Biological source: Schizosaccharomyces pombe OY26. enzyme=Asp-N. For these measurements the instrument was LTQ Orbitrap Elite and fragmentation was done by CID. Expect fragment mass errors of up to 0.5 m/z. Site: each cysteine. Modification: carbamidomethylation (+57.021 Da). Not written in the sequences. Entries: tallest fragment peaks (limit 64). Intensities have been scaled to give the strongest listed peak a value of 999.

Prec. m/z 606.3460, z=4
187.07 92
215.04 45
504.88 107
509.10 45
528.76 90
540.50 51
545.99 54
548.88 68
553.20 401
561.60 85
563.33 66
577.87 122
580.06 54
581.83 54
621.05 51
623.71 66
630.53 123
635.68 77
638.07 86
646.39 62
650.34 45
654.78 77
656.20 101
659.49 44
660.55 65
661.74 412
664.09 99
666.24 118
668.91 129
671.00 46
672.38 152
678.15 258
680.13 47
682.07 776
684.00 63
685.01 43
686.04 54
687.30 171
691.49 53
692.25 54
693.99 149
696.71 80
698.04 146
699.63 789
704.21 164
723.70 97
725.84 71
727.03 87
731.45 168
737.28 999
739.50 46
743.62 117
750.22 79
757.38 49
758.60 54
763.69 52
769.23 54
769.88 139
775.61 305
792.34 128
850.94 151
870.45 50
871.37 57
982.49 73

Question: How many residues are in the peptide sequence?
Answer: Length: 21 residues.

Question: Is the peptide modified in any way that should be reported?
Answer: None to report.

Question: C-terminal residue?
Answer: It is valine (V).

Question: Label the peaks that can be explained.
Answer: 504.88: y9^2 | 540.50: y10^2 | 686.04: y12^2 | 870.45: y15^2 | 661.74: y17^3 | 215.04: b2 | 672.38: b11^2 | 758.60: b13^2 | 659.49: y6-H2O | 187.07: a2

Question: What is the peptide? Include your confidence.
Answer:
#1 DVLLNKLQKYQATVMRGAFKV | 99%

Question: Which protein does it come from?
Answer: 26S proteasome regulatory subunit rpn7 (rpn7, Q10335), residues 377 to 397.

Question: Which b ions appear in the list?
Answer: b2, b11 and b13.

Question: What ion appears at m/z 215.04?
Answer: Peak m/z 215.04 -> b2: the first 2 residues (DV), charge 1+.